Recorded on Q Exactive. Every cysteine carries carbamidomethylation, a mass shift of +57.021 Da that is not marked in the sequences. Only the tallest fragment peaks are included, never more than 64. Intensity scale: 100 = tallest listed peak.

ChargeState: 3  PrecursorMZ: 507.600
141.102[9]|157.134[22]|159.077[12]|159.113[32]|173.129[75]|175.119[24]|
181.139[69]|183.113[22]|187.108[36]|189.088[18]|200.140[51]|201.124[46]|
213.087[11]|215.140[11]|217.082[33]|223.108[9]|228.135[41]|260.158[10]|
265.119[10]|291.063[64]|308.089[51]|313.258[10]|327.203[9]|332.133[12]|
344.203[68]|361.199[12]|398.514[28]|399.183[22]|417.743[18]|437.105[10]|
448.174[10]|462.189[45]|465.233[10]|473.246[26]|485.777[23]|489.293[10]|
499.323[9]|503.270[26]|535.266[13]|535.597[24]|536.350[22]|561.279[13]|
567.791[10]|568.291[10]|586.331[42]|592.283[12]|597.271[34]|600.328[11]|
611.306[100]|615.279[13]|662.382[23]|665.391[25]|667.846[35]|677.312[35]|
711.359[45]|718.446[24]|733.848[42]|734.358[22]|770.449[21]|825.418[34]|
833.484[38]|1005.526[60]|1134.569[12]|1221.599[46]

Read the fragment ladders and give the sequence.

The precursor, m/z 507.600 with charge state 3+, has neutral mass 1519.778 Da.

The y series is read from the C-terminus and starts from water plus a proton (19.018):
y1 181.139: +162.121 = R(+6.02)
y2 344.203: +163.064 = Y
y3 473.246: +129.043 = E
y4 586.331: +113.085 = L/I
y5 718.446: +132.115 = K(+4.03)
y6 833.484: +115.038 = D
y8 1005.526: +172.042 = a gap, perhaps D + G
y9 1134.569: +129.043 = E
y10 1221.599: +87.030 = S
Difference between MH+ and the last y ion: 299.19 = a gap that this step does not resolve

Putting the steps together: <299.19>SE<172.042>DK(+4)LEYR(+6). This is not a full sequence. I and L are not distinguished.

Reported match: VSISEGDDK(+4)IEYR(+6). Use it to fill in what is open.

The gap of 299.19 is VSI, calculated 299.185.
The gap of 172.042 is GD, calculated 172.048.
Peptide mass: 1519.776 Da (calculated).

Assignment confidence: high, 99%
Peak assignments: 181.139: y1; 344.203: y2; 473.246: y3; 586.331: y4; 718.446: y5; 833.484: y6; 1005.526: y8; 503.270: y8++; 1134.569: y9; 567.791: y9++; 1221.599: y10; 611.306: y10++; 667.846: y11++; 711.359: y12++; 187.108: b2; 159.113: a2; 568.291: y9++ 13C